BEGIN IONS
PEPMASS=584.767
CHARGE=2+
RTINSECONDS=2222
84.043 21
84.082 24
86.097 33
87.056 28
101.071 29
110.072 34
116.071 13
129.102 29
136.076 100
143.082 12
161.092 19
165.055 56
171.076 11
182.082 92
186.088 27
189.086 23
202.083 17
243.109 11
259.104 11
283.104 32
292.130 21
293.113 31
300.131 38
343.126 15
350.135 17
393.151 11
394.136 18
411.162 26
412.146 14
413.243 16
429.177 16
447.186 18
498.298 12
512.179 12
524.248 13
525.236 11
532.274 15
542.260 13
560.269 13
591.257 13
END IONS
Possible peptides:
- STNSGIQNGQY 90%
PTMs: none; Elemental formula: C47H73N15O20; Calculated monoisotopic mass: 1167.5156 Da; Matched intensity: 57%; Cleavages seen: 4 of 10; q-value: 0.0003; Taxon: Homo sapiens; Order taken from the database: S1-T2, N3-G5, Q7-Q10
Peak identities: 182.082: y1 | 189.086: b2 | 447.186: b5 | 560.269: b6 | 292.130: y2-H2O | 293.113: y2-NH3 | 350.135: y3-NH3 | 171.076: b2-H2O | 429.177: b5-H2O | 542.260: b6-H2O | 161.092: a2 | 532.274: a6 | 259.104: int. NSG | 300.131: int. QNG | 84.043: immonium Q-NH3 | 86.097: immonium L/I | 87.056: immonium N | 101.071: immonium Q | 136.076: immonium Y

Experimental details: Organism: Homo sapiens. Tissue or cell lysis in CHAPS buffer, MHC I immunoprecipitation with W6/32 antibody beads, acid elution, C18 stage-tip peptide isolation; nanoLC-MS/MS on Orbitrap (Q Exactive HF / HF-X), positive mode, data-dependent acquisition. Sample conditions: extract: MHC class I immunoprecipitated peptides. Enzyme: none (no digestion step).